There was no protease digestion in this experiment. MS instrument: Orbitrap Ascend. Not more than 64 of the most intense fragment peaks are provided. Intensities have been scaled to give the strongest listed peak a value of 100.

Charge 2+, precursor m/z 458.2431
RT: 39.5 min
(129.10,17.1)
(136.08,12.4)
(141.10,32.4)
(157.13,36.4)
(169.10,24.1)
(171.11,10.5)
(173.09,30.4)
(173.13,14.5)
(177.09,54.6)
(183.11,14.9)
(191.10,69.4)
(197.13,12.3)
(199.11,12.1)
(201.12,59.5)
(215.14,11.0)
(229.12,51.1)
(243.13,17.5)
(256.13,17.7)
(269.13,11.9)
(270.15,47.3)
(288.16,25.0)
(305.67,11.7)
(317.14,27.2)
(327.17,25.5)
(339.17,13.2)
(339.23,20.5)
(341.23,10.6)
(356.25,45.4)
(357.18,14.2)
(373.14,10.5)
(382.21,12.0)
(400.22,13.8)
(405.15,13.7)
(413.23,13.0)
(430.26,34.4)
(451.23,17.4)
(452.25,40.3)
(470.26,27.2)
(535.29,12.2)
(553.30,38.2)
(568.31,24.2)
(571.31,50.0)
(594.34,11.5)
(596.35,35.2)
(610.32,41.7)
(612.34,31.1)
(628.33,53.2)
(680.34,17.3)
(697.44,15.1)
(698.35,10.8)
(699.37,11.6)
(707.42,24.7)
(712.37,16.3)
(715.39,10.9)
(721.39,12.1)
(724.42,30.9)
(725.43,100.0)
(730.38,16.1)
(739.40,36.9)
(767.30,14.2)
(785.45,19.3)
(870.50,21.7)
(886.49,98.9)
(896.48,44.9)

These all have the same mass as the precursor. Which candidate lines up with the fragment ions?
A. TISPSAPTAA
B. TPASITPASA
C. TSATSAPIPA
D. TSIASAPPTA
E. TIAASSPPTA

Answer: B
Count of matched b and y ions: 1 for A, 7 for B, 0 for C, 3 for D and 4 for E.

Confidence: 0.99
Matched peaks:
177.09 → y(2)
199.11 → b(2)
270.15 → b(3)
357.18 → b(4)
470.26 → b(5)
571.31 → b(6)
739.40 → b(8)
327.17 → y(4)-H2O
628.33 → y(7)-H2O
699.37 → y(8)-H2O
339.17 → b(4)-H2O
452.25 → b(5)-H2O
553.30 → b(6)-H2O
721.39 → b(8)-H2O
171.11 → a(2)
256.13 → int(PAS)